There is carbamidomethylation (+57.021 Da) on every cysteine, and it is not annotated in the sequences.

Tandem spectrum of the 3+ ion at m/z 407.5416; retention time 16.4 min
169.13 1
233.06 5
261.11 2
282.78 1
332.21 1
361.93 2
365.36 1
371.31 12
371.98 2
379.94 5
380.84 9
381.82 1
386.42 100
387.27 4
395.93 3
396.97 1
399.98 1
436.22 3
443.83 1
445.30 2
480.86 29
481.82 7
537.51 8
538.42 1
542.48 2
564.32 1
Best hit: M[+15.9949]LAEPVKTCR (confidence 99%)
Molecular formula: C50H89N15O16S2
Precursor mass error: -1.9 ppm
Intensity explained: 27%
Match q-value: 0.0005
Protein match: Methylcytosine dioxygenase TET2 (TET2, Q6N021)
Precursor neutral mass: 1219.603 Da
Order not fixed by the main ion series: P5-K7, T8-R10
Explained peaks:
mz,ion
233.06,a2
380.84,y6++
436.22,y3
445.30,y7++
480.86,y8++
537.51,y9++

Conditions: Peptides were generated by digestion with trypsin. Fragmentation: CID; instrument: LTQ Orbitrap Elite. MS2 resolution: low (0.5 m/z tolerance).